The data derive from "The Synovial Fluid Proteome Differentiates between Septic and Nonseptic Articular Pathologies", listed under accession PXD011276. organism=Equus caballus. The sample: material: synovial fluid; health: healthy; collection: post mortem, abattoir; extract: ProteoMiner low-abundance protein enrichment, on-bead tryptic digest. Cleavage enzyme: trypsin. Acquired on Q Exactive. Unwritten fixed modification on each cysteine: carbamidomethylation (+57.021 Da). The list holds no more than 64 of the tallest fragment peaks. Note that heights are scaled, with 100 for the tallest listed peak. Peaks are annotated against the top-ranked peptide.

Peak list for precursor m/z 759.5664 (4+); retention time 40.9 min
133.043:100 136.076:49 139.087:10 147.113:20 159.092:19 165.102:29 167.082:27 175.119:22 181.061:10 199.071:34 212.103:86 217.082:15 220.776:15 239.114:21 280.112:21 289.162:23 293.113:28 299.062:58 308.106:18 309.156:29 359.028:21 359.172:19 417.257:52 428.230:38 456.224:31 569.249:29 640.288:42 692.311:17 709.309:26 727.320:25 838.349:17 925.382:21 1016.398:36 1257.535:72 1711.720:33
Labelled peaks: 147.113 (y1 +K) | 417.257 (y3 +NR) | 692.311 (y5 +CD) | 1257.535 (y10) | 239.114 (b2 +HT) | 569.249 (b5 +LGC) | 640.288 (b6 +A) | 727.320 (b7 +S) | 1016.398 (b9 +EC) | 709.309 (b7-18) | 838.349 (b8-18) | 309.156 (int(PPN)) | 359.172 (int(PNF)) | 456.224 (int(PPNF)) | 133.043 (Imm-C(cam)) | 136.076 (Imm-Y)
Peptide candidates:
#1 HTLGCASECFCPPNFPSSMYCDNRK, very likely
Mass error: +2.5 ppm | Explained intensity: 53% | Bond coverage: 9 of 24 | Protein match: Osteomodulin (OMD, F6ZRQ3) | Protein's organism: Equus caballus | Observed mass: 3034.236 Da | Order taken from the database: H1-T2, L3-C5, E8-C9, F10-F15, P16-Y20, C21-D22, N23-R24